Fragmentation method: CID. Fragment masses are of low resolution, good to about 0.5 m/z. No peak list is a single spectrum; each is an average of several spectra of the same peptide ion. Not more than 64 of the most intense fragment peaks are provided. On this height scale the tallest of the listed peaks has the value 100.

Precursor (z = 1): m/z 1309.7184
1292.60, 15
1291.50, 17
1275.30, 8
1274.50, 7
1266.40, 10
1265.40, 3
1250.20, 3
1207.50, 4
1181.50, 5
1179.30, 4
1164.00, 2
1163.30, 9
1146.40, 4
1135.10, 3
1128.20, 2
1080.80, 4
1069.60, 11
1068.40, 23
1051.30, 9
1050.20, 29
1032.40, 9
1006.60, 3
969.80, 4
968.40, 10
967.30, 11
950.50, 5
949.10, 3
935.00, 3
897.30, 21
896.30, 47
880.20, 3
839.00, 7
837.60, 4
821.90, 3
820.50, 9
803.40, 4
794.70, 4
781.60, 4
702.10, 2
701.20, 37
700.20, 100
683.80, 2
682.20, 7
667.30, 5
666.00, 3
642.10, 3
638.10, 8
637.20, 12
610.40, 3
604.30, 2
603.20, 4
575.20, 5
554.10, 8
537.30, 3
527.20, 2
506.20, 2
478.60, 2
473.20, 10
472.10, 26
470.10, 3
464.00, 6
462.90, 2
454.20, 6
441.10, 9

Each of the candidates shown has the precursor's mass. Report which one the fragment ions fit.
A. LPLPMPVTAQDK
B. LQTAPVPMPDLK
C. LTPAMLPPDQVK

LQTAPVPMPDLK, candidate B.

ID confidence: 99%
Labelled peaks: 472.10 = y4; 473.20 = y4+i; 700.20 = y6; 701.20 = y6+i; 896.30 = y8; 897.30 = y8+i; 967.30 = y9; 1032.40 = b10-H2O; 1068.40 = y10; 1069.60 = y10+i; 1163.30 = b11; 1291.50 = precursor-H2O